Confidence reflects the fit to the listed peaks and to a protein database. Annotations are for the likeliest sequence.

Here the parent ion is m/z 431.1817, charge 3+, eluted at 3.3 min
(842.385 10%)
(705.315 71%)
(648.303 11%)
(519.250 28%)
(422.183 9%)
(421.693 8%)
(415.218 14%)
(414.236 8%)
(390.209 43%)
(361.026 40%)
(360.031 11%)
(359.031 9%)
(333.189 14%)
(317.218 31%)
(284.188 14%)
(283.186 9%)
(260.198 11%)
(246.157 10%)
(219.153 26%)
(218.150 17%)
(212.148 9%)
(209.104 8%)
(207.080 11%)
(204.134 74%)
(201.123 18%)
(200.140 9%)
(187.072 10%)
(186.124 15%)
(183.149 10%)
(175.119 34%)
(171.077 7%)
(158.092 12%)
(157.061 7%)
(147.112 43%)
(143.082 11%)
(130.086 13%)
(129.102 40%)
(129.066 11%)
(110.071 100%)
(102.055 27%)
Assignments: 175.119 [y1], 246.157 [y2], 333.189 [y3], 390.209 [y4], 519.250 [y5], 648.303 [y6], 705.315 [y7], 842.385 [y8], 421.693 [y8^2], 158.092 [y1-NH3], 171.077 [b2-CH4SO], 207.080 [a2], 129.066 [int(GA)], 187.072 [int(GE)], 209.104 [int(AH)], 102.055 [E immonium], 110.071 [H immonium]
Suggested sequence: M[Oxidation]SSGAHGEEGSAR
Probability: 0.99
PTMs: oxidation on M1
Formula: C48H78N18O22S
Theoretical neutral mass: 1290.5259 Da
Mass error: -2.0 ppm
Protein: Cytochrome c oxidase subunit 6A1, mitochondrial (COX6A1, P12074)
Protein's organism: Homo sapiens
Cleavage: one end was not made by the enzyme

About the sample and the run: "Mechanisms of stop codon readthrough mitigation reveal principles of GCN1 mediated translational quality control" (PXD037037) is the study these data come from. Species in the dataset: Caenorhabditis elegans and Homo sapiens. Proteolysis was carried out with trypsin. Spectra were acquired by HCD fragmentation; the instrument was Q Exactive HF.